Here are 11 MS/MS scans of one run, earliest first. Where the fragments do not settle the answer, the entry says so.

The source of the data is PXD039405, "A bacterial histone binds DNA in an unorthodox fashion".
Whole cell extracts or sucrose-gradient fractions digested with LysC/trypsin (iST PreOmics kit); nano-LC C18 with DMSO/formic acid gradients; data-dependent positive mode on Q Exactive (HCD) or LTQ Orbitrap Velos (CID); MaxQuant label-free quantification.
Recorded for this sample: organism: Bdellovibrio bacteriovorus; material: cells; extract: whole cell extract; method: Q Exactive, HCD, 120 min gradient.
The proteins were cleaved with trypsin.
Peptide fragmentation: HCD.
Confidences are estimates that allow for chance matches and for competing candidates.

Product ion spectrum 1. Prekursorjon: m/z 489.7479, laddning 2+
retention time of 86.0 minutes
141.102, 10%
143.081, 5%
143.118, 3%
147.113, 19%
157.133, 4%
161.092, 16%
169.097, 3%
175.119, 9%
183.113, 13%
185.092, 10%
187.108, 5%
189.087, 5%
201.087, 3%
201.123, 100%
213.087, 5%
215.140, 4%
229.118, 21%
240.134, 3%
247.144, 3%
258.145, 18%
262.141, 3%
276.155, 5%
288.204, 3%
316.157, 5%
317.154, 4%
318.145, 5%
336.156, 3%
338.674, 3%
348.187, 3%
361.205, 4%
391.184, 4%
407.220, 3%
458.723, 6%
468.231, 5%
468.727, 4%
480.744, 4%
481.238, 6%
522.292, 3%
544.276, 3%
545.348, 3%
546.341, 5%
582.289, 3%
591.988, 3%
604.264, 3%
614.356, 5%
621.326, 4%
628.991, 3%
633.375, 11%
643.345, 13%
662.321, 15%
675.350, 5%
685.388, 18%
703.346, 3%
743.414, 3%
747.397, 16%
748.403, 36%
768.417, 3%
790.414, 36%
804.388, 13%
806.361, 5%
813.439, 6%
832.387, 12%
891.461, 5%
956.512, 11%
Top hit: unidentified

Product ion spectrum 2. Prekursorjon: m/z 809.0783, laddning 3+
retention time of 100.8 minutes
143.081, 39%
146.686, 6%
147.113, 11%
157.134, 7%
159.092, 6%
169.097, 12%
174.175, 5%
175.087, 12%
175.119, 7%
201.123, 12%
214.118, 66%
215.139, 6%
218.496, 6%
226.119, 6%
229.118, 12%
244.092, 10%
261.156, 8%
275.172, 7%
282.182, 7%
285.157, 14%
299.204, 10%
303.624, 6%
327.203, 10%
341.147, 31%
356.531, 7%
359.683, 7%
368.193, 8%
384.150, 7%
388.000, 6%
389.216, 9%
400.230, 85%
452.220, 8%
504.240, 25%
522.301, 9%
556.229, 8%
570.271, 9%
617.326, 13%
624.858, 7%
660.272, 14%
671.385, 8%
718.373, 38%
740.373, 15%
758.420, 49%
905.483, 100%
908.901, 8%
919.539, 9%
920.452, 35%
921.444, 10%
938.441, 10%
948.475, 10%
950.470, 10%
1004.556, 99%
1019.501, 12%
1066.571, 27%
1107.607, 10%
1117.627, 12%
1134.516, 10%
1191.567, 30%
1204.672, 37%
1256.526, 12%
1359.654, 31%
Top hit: AAAIAVIHTAM[+15.9949]PAGDVW[+15.9949]TIDQNK 90%
Peak labels: 147.113 is y1 | 261.156 is y2 | 389.216 is y3 | 504.240 is y4 | 617.326 is y5 | 718.373 is y6 | 920.452 is y7 | 1191.567 is y10 | 1359.654 is y12 | 143.081 is b2 | 214.118 is b3 | 327.203 is b4 | 919.539 is b10 | 1066.571 is b11 | 452.220 is y7-NH3 2+ | 226.119 is int PAG | 244.092 is int AGD | 341.147 is int PAGD | 159.092 is Imm-W

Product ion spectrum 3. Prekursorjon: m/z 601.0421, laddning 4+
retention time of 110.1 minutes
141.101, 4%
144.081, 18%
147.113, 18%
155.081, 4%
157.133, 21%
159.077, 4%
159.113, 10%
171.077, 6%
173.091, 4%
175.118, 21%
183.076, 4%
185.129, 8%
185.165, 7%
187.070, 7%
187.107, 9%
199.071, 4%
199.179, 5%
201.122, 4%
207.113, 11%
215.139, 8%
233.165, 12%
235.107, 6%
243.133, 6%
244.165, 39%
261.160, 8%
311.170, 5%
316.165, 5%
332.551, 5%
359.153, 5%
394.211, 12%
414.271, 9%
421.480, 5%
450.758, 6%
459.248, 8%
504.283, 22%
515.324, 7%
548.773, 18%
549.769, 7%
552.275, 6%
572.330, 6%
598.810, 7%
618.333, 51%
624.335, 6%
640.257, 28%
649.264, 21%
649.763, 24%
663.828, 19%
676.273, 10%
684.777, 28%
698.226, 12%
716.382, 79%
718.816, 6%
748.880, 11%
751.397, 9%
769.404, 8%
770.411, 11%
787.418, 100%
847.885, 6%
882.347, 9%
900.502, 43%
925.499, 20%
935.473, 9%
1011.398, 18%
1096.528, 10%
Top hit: QSSDC[+57.0215]HLAEGETAIIAGSLFHR as its M+2 isotope 90%
Peak labels: 175.118 is y1 | 459.248 is y3 | 572.330 is y4 | 716.382 is y6 | 787.418 is y7 | 394.211 is y7 2+ | 900.502 is y8 | 450.758 is y8 2+ | 769.404 is y7-H2O | 199.071 is b2-NH3 | 698.226 is b6-NH3 | 882.347 is b8-NH3 | 649.264 is b12-H2O 2+ | 684.777 is b13-H2O 2+ | 155.081 is int TA-H2O | 157.133 is int LA-CO | 159.077 is int EG-CO | 173.091 is int TA | 185.129 is int LA | 187.070 is int EG | 201.122 is int SL | 233.165 is int LF-CO | 261.160 is int LF | 359.153 is int GETA | 649.763 is b12-H2O 2+ M+1 | 770.411 is y7-H2O M+1

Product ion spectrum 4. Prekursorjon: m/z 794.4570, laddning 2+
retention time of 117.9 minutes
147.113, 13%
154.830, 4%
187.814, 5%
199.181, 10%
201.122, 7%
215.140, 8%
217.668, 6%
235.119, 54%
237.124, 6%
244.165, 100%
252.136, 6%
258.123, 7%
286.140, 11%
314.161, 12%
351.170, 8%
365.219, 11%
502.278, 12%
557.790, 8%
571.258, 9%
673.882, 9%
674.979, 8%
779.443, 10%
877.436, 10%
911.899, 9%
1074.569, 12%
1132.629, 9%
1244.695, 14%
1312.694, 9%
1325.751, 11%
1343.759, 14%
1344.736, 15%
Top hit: HPPGIPFGITNLVPK as its M+1 isotope 85%
Peak labels: 147.113 is y1 | 244.165 is y2 | 235.119 is b2 | 502.278 is b5 | 1244.695 is b12 | 1343.759 is b13 | 314.161 is b3-H2O | 557.790 is b11-NH3 2+ | 1325.751 is b13-H2O | 215.140 is int IT | 252.136 is int PPG | 365.219 is int PPGI

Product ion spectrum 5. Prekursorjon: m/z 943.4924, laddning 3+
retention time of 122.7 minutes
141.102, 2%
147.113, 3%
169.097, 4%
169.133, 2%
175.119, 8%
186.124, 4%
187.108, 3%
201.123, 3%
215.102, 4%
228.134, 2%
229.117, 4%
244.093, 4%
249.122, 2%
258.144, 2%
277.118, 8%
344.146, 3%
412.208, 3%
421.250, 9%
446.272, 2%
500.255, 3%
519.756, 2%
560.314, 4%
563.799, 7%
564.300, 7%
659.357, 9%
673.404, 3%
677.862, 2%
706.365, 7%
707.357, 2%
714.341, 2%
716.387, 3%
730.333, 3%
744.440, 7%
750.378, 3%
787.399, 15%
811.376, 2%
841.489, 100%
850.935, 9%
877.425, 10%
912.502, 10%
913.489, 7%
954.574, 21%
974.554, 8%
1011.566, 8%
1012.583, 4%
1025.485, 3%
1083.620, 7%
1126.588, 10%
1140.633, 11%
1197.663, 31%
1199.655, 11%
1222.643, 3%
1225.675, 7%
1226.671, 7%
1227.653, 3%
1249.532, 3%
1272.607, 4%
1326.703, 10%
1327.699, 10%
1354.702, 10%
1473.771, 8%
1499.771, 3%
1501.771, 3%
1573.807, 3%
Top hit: VK[+58.0055]QVM[+15.9949]GPVVDVEFEGGELPAINSALR 35%
Peak labels: 175.119 is y1 | 446.272 is y4 | 560.314 is y5 | 673.404 is y6 | 744.440 is y7 | 841.489 is y8 | 421.250 is y8 2+ | 954.574 is y9 | 1083.620 is y10 | 1140.633 is y11 | 1197.663 is y12 | 1326.703 is y13 | 1473.771 is y14 | 913.489 is b8 | 564.300 is b10 2+ | 1327.699 is b25 2+ | 141.102 is int PA-CO | 169.097 is int PA | 187.108 is int VD-CO | 201.123 is int VE-CO | 215.102 is int VD | 228.134 is int QV | 229.117 is int VE | 244.093 is int EGG | 249.122 is int EF-CO | 277.118 is int EF | 344.146 is int DVE

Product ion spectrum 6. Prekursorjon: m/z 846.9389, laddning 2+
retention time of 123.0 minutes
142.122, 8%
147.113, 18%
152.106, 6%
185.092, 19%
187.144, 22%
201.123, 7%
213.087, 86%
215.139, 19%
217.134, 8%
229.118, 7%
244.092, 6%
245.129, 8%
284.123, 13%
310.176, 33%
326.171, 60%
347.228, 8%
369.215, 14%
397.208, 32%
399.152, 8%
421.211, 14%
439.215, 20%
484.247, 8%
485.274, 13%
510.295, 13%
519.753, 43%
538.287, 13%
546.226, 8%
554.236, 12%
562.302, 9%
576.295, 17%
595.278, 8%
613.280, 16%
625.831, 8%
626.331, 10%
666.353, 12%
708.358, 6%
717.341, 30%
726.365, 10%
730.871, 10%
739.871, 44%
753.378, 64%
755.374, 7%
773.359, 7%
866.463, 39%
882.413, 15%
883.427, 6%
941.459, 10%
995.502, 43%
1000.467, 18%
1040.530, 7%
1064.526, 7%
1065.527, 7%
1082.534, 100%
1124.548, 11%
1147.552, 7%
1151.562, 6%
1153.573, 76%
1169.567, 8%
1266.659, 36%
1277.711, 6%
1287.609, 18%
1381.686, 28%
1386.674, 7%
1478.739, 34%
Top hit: LTPDLASELSQVEYK 99%
Peak labels: 147.113 is y1 | 310.176 is y2 | 439.215 is y3 | 538.287 is y4 | 753.378 is y6 | 866.463 is y7 | 995.502 is y8 | 1082.534 is y9 | 1153.573 is y10 | 1266.659 is y11 | 1381.686 is y12 | 1478.739 is y13 | 739.871 is y13 2+ | 215.139 is b2 | 421.211 is y3-H2O | 1064.526 is y9-H2O | 730.871 is y13-H2O 2+ | 187.144 is a2 | 185.092 is int PD-CO | 201.123 is int LS | 213.087 is int PD | 229.118 is int DL | 326.171 is int PDL | 397.208 is int PDLA | 613.280 is int PDLASE | 1065.527 is y9-H2O M+1

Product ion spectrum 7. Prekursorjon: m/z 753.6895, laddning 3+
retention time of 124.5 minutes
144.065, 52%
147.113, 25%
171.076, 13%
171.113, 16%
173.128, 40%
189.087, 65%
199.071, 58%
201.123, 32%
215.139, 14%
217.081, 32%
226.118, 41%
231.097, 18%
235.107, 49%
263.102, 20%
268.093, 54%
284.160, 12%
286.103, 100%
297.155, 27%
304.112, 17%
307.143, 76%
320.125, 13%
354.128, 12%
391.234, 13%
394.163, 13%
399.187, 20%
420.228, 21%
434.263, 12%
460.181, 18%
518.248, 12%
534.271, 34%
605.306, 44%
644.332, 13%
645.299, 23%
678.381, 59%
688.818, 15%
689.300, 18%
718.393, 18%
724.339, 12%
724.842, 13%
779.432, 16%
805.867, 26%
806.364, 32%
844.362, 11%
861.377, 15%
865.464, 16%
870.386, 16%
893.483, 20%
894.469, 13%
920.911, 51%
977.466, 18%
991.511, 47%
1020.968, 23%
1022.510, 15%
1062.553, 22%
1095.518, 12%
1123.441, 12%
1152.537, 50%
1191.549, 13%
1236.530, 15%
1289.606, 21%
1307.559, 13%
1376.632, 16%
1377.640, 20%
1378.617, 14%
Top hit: DFGSAITVGSDGEENTPFTSVK as its M+1 isotope 90%
Peak labels: 147.113 is y1 | 434.263 is y4 | 678.381 is y6 | 779.432 is y7 | 893.483 is y8 | 1022.510 is y9 | 263.102 is b2 | 320.125 is b3 | 1236.530 is b13 | 1191.549 is y11-NH3 | 460.181 is b5-H2O | 235.107 is a2

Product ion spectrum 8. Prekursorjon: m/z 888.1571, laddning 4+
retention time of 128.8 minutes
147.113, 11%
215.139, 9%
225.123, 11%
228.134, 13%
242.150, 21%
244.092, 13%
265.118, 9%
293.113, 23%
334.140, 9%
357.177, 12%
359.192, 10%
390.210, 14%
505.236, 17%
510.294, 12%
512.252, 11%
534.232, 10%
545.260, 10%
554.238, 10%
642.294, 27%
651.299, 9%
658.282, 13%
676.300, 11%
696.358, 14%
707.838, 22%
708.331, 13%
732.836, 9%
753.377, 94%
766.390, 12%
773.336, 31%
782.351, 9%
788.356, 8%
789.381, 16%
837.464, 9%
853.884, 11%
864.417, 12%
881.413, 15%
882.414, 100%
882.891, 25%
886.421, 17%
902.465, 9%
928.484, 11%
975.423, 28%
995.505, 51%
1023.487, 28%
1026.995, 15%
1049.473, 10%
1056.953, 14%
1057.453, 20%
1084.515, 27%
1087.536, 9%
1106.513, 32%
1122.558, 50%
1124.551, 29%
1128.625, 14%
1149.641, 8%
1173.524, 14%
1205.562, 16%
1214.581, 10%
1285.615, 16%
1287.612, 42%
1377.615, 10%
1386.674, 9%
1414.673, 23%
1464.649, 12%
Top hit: TGDTGLMILNATTFYGEGGGQSGDVGYIMHDTNR as its M+1 isotope 98%
Peak labels: 390.210 is y3 | 505.236 is y4 | 642.294 is y5 | 773.336 is y6 | 886.421 is y7 | 1049.473 is y8 | 1106.513 is y9 | 1205.562 is y10 | 1377.615 is y12 | 1464.649 is y13 | 732.836 is y13 2+ | 853.884 is y16 2+ | 975.423 is y19 2+ | 1056.953 is y20 2+ | 545.260 is b6 | 676.300 is b7 | 789.381 is b8 | 902.465 is b9 | 1087.536 is b11 | 788.356 is y14-NH3 2+ | 658.282 is b7-H2O | 244.092 is int GEG | 1057.453 is y20 2+ M+1

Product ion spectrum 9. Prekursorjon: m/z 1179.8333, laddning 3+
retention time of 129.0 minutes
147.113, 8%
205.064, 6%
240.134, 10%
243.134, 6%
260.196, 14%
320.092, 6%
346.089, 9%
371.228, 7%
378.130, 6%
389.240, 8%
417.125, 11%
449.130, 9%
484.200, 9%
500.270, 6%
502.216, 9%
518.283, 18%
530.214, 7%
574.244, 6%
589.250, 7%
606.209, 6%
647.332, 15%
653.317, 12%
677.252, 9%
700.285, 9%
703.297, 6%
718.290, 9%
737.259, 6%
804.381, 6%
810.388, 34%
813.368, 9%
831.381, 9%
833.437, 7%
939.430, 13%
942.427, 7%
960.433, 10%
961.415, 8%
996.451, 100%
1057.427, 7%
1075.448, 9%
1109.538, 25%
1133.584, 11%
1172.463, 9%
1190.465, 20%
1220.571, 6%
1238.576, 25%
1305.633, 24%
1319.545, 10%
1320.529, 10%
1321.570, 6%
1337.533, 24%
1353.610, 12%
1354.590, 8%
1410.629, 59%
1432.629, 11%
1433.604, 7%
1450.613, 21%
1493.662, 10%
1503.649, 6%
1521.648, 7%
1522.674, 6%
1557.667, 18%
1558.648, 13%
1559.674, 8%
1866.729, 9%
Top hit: EKDESELEDDFIADDDLM[+15.9949]GDEIGEYEEELK as its M+1 isotope 99%
Peak labels: 147.113 is y1 | 260.196 is y2 | 389.240 is y3 | 518.283 is y4 | 647.332 is y5 | 810.388 is y6 | 939.430 is y7 | 996.451 is y8 | 1109.538 is y9 | 1238.576 is y10 | 1353.610 is y11 | 1410.629 is y12 | 1557.667 is y13 | 502.216 is b4 | 589.250 is b5 | 718.290 is b6 | 831.381 is b7 | 960.433 is b8 | 1075.448 is b9 | 1190.465 is b10 | 1337.533 is b11 | 1450.613 is b12 | 1521.648 is b13 | 1866.729 is b16 | 371.228 is y3-H2O | 500.270 is y4-H2O | 1220.571 is y10-H2O | 240.134 is b2-H2O | 484.200 is b4-H2O | 700.285 is b6-H2O | 813.368 is b7-H2O | 1057.427 is b9-H2O | 1172.463 is b10-H2O | 1319.545 is b11-H2O | 1320.529 is b11-NH3 | 1432.629 is b12-H2O | 1433.604 is b12-NH3 | 1503.649 is b13-H2O | 1493.662 is a13 | 205.064 is int M[+15.9949]G | 243.134 is int EL | 320.092 is int M[+15.9949]GD | 346.089 is int DDD | 378.130 is int DDF | 417.125 is int ADDD

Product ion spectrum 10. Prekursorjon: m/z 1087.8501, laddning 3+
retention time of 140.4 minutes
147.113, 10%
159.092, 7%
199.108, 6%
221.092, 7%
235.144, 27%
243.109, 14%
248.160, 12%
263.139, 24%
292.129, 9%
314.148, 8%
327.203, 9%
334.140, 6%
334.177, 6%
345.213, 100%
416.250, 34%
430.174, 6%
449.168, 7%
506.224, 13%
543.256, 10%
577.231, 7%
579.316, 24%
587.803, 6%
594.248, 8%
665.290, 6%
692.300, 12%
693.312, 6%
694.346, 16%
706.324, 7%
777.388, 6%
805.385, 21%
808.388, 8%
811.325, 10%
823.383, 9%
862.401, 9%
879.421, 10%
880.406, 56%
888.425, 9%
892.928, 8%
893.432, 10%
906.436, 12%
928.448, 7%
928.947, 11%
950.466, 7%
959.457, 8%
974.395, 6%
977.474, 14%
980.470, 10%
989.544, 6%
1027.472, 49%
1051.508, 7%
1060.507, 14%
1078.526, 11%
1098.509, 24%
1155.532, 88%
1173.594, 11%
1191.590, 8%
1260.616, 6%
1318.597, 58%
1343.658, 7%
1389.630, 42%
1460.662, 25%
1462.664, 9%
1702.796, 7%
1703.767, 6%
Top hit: YVAGDWLTATLSTYNQAAYGAFGEDYSPTK as its M+1 isotope 90%
Peak labels: 147.113 is y1 | 248.160 is y2 | 345.213 is y3 | 263.139 is b2 | 334.177 is b3 | 506.224 is b5 | 692.300 is b6 | 805.385 is b7 | 906.436 is b8 | 977.474 is b9 | 1078.526 is b10 | 327.203 is y3-H2O | 693.312 is y6-NH3 | 888.425 is b8-H2O | 959.457 is b9-H2O | 1060.507 is b10-H2O | 1173.594 is b11-H2O | 1260.616 is b12-H2O | 235.144 is a2 | 777.388 is a7 | 292.129 is int AYG | 314.148 is int NQA | 334.140 is int FGE | 430.174 is int AGDW | 449.168 is int FGED | 159.092 is Imm-W

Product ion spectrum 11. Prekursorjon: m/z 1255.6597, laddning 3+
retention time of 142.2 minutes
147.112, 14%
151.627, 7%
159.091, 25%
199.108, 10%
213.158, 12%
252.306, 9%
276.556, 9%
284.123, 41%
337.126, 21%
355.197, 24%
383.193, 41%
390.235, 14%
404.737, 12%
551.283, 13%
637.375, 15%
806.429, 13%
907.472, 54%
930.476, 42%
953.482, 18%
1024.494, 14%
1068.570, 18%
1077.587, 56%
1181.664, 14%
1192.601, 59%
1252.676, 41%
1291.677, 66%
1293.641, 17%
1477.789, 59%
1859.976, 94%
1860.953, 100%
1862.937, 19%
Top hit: VLVNQTLQGDLAYTWSLPEGVSVVDGITSDTLSGVK as its M+3 isotope 90%
Peak labels: 147.112 is y1 | 390.235 is y4 | 806.429 is y8 | 907.472 is y9 | 1077.587 is y11 | 1192.601 is y12 | 1291.677 is y13 | 1477.789 is y15 | 1859.976 is y19 | 930.476 is y19 2+ | 213.158 is b2 | 1068.570 is b10 | 1181.664 is b11 | 1252.676 is b12 | 637.375 is b6-H2O | 284.123 is int PEG | 383.193 is int PEGV | 159.091 is Imm-W